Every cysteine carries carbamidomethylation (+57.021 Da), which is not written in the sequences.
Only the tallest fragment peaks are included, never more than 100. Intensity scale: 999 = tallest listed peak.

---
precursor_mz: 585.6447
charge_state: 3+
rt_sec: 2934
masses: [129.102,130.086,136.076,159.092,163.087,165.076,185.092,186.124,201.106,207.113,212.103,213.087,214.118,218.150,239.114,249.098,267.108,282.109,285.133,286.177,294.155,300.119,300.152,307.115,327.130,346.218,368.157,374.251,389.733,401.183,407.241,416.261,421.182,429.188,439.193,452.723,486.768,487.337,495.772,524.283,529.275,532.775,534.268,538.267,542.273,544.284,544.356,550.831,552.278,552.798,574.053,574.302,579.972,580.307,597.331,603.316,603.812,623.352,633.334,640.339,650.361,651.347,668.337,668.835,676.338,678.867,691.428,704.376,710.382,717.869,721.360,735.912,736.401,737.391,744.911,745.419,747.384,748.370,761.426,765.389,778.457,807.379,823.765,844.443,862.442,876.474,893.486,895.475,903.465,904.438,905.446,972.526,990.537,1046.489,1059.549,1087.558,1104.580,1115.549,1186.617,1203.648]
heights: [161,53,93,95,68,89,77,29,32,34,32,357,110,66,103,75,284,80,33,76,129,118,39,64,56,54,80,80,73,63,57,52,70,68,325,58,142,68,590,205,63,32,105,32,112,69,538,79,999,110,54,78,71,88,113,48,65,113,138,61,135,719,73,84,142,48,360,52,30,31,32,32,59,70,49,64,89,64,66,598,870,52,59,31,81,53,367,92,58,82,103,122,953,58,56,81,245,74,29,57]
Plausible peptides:
  HETALVNPDSFGIRAK [99%]
Calculated mass: 1753.9111 Da | Matched intensity: 79% | Bond coverage: 13 of 15 | Protein: Zinc fingers and homeoboxes protein 1 (ZHX1, Q9UKY1) | Location: 455-470 | Protein's organism: Homo sapiens | Residues the ladder does not order: H1-E2, A15-K16
Fragment matches:
y_1-H2O 129.10
y_1-NH3 130.09
int(PD-CO) 185.09
int(VN-CO) 186.12
int(NP) 212.10
int(PD) 213.09
int(VN) 214.12
y_2 218.15
a_2 239.11
b_2-H2O 249.10
b_2 267.11
int(PDS-H2O) 282.11
int(TAL) 286.18
int(PDS) 300.12
int(NPD) 327.13
y_6++ 346.22
b_3 368.16
y_3 374.25
y_7++ 389.73
b_4-H2O 421.18
b_4 439.19
y_9-H2O++ 486.77
y_4 487.34
y_9++ 495.77
a_5 524.28
b_5-H2O 534.27
y_10-NH3++ 544.28
y_5 544.36
b_5 552.28
y_10++ 552.80
precursor-NH3+++ 579.97
precursor-NH3+++ iso1 580.31
a_6 623.35
b_6-H2O 633.33
y_12-NH3++ 650.36
b_6 651.35
y_6 691.43
y_14-H2O++ 735.91
y_14-NH3++ 736.40
a_7 737.39
y_14++ 744.91
y_14++ iso1 745.42
b_7-H2O 747.38
b_7-NH3 748.37
y_7-NH3 761.43
b_7 765.39
y_7 778.46
b_8 862.44
y_8 893.49
y_9-H2O 972.53
y_9 990.54
b_10-H2O 1046.49
y_10-NH3 1087.56
y_10 1104.58
y_11-NH3 1186.62
y_11 1203.65

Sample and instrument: This sample is of Homo sapiens origin. Conditions of this sample: strain: U2OS; treatment: hydroxyurea; time: 2 h; extract: His10-SUMO-2 conjugate purification (denaturing). Digested with trypsin. Ion dissociation was performed by HCD.